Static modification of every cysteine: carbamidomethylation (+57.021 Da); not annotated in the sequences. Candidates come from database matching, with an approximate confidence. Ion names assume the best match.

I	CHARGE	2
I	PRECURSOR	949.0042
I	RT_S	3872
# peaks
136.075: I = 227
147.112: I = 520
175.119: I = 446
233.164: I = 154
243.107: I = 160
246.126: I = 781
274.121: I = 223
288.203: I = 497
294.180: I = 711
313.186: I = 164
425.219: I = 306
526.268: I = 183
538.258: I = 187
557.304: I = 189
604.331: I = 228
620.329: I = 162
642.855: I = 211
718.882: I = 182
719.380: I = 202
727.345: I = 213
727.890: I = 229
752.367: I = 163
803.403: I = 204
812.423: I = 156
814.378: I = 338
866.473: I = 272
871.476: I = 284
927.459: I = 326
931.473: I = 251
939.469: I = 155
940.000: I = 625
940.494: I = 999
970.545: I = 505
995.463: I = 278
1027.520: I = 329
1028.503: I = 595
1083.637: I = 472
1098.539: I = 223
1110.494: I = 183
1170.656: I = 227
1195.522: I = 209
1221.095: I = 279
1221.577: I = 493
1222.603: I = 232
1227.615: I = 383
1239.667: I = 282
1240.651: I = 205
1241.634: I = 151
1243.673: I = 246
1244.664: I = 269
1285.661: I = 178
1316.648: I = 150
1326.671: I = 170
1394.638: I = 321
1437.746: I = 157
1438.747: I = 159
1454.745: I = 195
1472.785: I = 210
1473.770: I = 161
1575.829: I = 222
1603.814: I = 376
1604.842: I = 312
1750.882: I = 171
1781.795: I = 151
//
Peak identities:
ion	m/z
y1 +K	147.112
y2 +F	294.180
y3 +M	425.219
y4 +T	526.268
y7 +GGS	727.345
y8 +S	814.378
y9 +L	927.459
b7	871.476
b8 +V	970.545
b9 +L	1083.637
b10 +S	1170.656
b12++ +GG	642.855
b14 +ST	1472.785
b15 +M	1603.814
b16 +F	1750.882
b14-H2O++	727.890
a15	1575.829
precursor-H2O++	940.000
precursor-NH3++	940.494
immonium Y	136.075
Proposed sequence: RPLYNNIVLSGGSTMFK
Reliability: firm
Precursor error: +0.6 ppm
Backbone bonds with an ion: 9 of 16
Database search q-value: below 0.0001
Protein: Actin-related protein 3 (100124233, A0A7M7HC94)
Protein positions: 311-327
Organism: Nasonia vitripennis
Residues whose order the peaks leave open: R1-I7

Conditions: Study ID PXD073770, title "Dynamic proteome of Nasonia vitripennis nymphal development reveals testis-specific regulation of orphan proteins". Taxon: Nasonia vitripennis. Digested with trypsin. Tandem mass spectra were obtained on Q Exactive HF.